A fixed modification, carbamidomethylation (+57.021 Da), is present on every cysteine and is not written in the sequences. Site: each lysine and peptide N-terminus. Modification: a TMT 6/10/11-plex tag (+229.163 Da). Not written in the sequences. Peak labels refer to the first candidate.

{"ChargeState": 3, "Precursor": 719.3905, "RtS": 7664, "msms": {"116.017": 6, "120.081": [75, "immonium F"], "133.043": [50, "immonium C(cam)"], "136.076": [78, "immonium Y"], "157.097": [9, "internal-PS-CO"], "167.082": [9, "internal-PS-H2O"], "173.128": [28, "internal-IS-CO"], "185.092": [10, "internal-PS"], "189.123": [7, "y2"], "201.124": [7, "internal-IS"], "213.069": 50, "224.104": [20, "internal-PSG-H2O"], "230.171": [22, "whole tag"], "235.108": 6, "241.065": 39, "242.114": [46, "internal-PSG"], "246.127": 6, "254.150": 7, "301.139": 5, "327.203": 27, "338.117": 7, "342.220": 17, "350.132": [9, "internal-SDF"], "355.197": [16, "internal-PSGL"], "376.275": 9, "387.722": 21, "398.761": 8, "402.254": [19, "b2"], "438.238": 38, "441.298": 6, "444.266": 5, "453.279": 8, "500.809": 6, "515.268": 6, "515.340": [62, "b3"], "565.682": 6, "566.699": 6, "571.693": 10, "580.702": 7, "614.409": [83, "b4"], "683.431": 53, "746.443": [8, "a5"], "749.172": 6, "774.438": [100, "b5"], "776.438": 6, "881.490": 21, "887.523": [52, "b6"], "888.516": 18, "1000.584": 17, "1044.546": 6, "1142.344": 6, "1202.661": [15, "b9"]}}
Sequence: ATLVCLISDFYPSGLTVA (confidence 90%)
Mods: only the fixed ones
Molecular formula: C96[13C]4H159N20[15N]O29S
Calculated mass: 2155.1438 Da
Mass error: +2.7 ppm
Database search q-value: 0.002
Neutral mass: 2155.150 Da
Specificity: one end was not made by the enzyme

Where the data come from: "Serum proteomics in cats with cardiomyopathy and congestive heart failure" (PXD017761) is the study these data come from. Taxon: Felis catus. Sample conditions: material: serum. For digestion, trypsin was used. Recorded on Q Exactive.